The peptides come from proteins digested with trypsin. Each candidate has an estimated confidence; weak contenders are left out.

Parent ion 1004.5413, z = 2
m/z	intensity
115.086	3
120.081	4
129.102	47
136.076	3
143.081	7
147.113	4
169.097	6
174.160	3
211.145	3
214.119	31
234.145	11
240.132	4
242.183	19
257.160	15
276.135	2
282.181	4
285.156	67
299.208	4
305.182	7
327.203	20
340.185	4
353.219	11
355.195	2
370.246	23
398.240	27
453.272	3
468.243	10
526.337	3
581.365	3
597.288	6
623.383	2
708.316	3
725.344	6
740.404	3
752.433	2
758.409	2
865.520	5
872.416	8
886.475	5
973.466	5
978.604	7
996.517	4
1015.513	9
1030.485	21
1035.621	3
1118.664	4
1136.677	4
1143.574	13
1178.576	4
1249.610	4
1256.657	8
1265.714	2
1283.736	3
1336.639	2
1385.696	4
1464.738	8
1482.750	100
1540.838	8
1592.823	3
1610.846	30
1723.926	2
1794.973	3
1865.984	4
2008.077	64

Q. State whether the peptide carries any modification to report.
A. No.

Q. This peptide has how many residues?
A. Its length is 19 residues.

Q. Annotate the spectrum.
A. y1 (147.113) | y2 (234.145) | y3 (305.182) | y4 (468.243) | y5 (597.288) | y6 (725.344) | y7 (872.416) | y8 (973.466) | y9 (1030.485) | y10 (1143.574) | y11 (1256.657) | y12 (1385.696) | y13 (1482.750) | y14 (1610.846) | y15 (1723.926) | y16 (1794.973) | b2 (143.081) | b3 (214.119) | b4 (285.156) | b5 (398.240) | b6 (526.337) | b7 (623.383) | b8 (752.433) | b9 (865.520) | b10 (978.604) | b11 (1035.621) | b12 (1136.677) | b13 (1283.736) | b15 (1540.838) | y1-H2O (129.102) | y6-NH3 (708.316) | y13-H2O (1464.738) | y14-H2O (1592.823) | b12-H2O (1118.664) | a2 (115.086) | a4 (257.160) | a5 (370.246) | precursor (2008.077) | FQ internal (276.135) | AAAL internal (327.203) | PEL internal (340.185) | KPE internal (355.195) | PELL internal (453.272) | Imm-F (120.081) | Imm-Y (136.076)

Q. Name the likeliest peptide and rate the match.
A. AAAALKPELLGTFQEYASK
Conf.: 99%